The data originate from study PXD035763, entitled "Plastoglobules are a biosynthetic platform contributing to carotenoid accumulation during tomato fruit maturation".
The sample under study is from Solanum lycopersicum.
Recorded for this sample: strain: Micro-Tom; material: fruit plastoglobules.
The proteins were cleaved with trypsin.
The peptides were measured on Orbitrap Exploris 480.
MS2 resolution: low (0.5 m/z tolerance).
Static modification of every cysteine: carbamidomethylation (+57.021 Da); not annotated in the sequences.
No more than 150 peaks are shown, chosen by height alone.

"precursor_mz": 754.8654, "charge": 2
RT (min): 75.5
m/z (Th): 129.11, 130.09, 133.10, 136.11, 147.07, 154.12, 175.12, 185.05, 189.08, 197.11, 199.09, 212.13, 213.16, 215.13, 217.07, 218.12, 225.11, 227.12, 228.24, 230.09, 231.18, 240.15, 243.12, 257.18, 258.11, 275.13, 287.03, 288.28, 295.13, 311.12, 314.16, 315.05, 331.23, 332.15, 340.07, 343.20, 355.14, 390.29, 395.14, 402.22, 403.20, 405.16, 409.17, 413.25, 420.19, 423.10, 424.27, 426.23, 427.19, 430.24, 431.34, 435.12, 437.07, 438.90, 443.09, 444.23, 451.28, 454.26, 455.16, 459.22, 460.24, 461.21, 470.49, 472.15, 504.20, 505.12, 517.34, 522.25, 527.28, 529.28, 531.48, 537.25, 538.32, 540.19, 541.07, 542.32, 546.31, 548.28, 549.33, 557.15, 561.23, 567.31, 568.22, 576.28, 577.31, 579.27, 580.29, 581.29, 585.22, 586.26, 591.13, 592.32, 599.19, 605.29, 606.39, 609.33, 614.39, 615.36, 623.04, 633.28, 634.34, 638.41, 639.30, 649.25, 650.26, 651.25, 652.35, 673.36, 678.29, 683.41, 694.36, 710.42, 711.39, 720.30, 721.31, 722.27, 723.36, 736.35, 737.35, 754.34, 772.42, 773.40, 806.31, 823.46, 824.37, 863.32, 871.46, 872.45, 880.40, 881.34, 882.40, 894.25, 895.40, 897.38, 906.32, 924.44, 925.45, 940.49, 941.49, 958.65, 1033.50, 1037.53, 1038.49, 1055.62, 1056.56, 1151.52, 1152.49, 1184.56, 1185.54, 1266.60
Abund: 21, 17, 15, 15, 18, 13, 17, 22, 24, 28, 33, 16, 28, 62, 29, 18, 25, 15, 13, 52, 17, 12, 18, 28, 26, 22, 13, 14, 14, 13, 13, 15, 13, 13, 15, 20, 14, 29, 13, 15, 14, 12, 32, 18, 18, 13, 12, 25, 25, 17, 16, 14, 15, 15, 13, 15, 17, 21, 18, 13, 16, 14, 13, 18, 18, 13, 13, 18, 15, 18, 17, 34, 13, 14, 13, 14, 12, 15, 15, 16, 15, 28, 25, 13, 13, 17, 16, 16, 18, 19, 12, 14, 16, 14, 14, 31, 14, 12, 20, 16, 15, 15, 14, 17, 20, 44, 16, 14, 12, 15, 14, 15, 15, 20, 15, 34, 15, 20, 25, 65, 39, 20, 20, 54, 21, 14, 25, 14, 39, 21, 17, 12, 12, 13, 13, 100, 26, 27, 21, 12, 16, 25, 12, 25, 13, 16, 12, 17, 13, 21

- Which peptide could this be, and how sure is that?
  ELDNLTTANFDQK
Assignment confidence: 0.99

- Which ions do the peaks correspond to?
  y1 +K: 147.07
y2 +Q: 275.13
y3 +D: 390.29
y4 +F: 537.25
y5 +N: 651.25
y6 +A: 722.27
y7 +T: 823.46
y8 +T: 924.44
y9 +L: 1037.53
y10 +N: 1151.52
y11 +D: 1266.60
b2 +EL: 243.12
b4 +DN: 472.15
b5 +L: 585.22
y2-H2O: 257.18
b2-H2O: 225.11
b3-H2O: 340.07
b4-H2O: 454.26
b5-H2O: 567.31
a2: 215.13
a4: 444.23
y4 M+1: 538.32
y5 M+1: 652.35
y6 M+1: 723.36
y7 M+1: 824.37
y8 M+1: 925.45
y9 M+1: 1038.49
y10 M+1: 1152.49